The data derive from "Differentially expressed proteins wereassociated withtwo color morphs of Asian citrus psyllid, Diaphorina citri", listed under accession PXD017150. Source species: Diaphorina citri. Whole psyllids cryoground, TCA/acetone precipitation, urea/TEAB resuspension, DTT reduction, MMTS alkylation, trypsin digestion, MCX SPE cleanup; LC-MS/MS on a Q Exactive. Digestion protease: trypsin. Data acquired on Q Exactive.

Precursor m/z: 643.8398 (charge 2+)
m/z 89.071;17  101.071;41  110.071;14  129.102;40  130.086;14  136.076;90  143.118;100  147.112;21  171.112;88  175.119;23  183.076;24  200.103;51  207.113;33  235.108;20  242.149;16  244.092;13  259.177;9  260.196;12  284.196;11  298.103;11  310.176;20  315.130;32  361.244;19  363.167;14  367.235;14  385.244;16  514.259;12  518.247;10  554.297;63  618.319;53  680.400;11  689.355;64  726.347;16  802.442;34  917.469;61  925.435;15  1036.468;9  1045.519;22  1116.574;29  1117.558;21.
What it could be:
1. AVAQDLASENIR	99%
Monoisotopic mass: 1285.6626 Da
Error: +1.9 ppm
Explained intensity: 54%
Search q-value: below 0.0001
Observed mass: 1285.665 Da
Peak annotations: 143.12: a2; 171.11: b2; 689.36: y6; 917.47: y8; 618.32: y5; 200.10: internal AQ; 101.07: Q immonium; 802.44: y7; 315.13: internal AQD; 1116.57: y10; 175.12: y1; 1045.52: y9; 242.15: b3; 244.09: internal QD; 514.26: y4-NH3
Probable co-eluting peptide: YAQAQGDPFYK/2 at m/z 644.30, with 147.11: y1; 235.11: b2; 310.18: y2; 363.17: b3; 554.30: y4; 726.35: y6; 925.44: y8